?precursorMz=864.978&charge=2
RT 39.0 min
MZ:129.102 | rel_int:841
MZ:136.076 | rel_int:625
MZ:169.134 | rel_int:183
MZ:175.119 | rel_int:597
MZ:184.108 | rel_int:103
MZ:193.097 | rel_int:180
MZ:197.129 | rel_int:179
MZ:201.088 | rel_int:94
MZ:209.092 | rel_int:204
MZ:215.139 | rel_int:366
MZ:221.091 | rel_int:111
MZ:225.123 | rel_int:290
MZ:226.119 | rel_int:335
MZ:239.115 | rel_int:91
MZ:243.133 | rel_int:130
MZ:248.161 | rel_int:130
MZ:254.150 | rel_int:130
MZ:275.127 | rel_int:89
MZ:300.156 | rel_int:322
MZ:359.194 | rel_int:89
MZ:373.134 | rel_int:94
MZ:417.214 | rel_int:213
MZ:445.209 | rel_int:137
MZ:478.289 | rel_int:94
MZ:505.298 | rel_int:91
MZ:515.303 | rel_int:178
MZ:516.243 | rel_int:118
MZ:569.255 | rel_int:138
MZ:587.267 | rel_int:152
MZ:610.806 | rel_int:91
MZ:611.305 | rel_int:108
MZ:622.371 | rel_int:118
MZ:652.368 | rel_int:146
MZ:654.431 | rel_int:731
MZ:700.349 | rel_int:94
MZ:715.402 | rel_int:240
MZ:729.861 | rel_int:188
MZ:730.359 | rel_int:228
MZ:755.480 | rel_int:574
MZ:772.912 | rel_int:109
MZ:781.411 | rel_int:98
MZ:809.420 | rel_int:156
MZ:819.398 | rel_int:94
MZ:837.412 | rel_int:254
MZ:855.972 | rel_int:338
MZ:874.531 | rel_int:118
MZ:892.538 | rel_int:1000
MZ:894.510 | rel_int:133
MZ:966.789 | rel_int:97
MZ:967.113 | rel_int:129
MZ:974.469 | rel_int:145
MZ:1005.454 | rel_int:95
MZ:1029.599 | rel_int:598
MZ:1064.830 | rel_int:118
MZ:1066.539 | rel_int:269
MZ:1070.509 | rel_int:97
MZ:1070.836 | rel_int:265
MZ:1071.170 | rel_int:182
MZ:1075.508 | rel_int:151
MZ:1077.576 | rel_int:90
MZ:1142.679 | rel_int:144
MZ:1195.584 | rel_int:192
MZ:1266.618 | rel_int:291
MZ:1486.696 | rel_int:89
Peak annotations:
* 175.119 = y1
* 654.431 = y6
* 755.480 = y7
* 892.538 = y8
* 1029.599 = y9
* 515.303 = y9++
* 1142.679 = y10
* 622.371 = y11++
* 715.402 = y13++
* 772.912 = y14++
* 300.156 = b3
* 587.267 = b6
* 700.349 = b7
* 837.412 = b8
* 974.469 = b9
* 1075.508 = b10
* 874.531 = y8-H2O
* 569.255 = b6-H2O
* 819.398 = b8-H2O
* 809.420 = a8
* 855.972 = precursor-H2O++
* 197.129 = int TL-H2O
* 215.139 = int TL
* 239.115 = int HT
* 275.127 = int HH
* 373.134 = int ADAD
What it could be: {"LADADTLHHTPIGVLR": "99%"}
Chemical formula: C76H125N23O23; Monoisotopic mass: 1727.9319 Da; Bonds covered: 9 of 15; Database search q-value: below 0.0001; Taxon: Streptomyces peucetius; Stretches of unproven order: L1-A2, A4-D5, P11-L15
Likely co-fragmented peptide: ELGYAEGDIEFKETK, 2+, precursor 864.92. Ions: b2 243.133, y2 248.161, y4 505.298, y5 652.368, y6 781.411, y9 1066.539, y10 1195.584, y11 1266.618

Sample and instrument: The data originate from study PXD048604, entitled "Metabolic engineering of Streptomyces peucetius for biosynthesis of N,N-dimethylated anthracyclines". Sampled organism(s): Streptomyces peucetius subsp. caesius. The proteins underwent trypsin digestion. The peptide ions were fragmented by HCD; the mass spectrometer was Q Exactive HF.